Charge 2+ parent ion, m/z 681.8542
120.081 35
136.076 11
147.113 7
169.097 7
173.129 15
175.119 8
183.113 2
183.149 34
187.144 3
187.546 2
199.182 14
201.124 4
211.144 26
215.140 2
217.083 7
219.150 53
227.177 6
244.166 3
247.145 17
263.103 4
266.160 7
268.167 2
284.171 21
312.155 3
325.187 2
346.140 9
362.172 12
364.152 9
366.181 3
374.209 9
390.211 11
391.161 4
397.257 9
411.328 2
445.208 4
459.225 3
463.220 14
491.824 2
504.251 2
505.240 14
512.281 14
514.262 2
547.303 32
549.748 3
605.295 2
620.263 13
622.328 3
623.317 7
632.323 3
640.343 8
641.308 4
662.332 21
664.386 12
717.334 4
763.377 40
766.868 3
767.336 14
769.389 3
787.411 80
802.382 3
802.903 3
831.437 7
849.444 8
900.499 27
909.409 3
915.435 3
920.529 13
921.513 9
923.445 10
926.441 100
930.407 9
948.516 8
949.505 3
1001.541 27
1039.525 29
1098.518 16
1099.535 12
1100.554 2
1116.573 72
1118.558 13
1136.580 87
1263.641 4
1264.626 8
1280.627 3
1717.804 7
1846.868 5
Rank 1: VFDTIFQDLHK
Assignment confidence: 0.99
Lower-ranked matches: none in contention
PTMs: none; Chemical formula: C64H95N15O18; Monoisotopic mass: 1361.6980 Da; Precursor mass error: -3.0 ppm; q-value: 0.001; Source protein: Uncharacterized protein LOC113495269 isoform X1 (LOC113495269, A0A7E5VN75); Protein positions: 159-169; Taxon: Trichoplusia ni; Observed mass: 1361.694 Da; Order not fixed by the main ion series: none
Peak identities: 120.081 = immonium F; 147.113 = y1+; 219.150 = a2+; 247.145 = b2+; 266.160 = y2-H2O+; 284.171 = y2+; 346.140 = int. FDT-H2O; 362.172 = b3+; 364.152 = int. FDT; 366.181 = int. DLH; 391.161 = int. FQD; 397.257 = y3+; 445.208 = b4-H2O+; 463.220 = b4+; 512.281 = y4+; 622.328 = y5-H2O+; 623.317 = y5-NH3+; 632.323 = y10++; 640.343 = y5+; 787.411 = y6+; 900.499 = y7+; 1001.541 = y8+; 1099.535 = y9-NH3+; 1116.573 = y9+; 1263.641 = y10+

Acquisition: The study covers Spodoptera frugiperda and Trichoplusia ni. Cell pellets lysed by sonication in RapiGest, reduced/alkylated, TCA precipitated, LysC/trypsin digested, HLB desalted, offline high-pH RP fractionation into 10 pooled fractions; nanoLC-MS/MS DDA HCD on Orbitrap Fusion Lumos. Experimental condition: strain: High Five; material: cells; extract: tryptic peptides, high pH reversed-phase prefractionated; method: MaxQuant Andromeda peak list, HCD FTMS. Proteins were proteolysed with trypsin. Processing: isotope clusters collapsed and converted to charge 1; other peaks left as measured.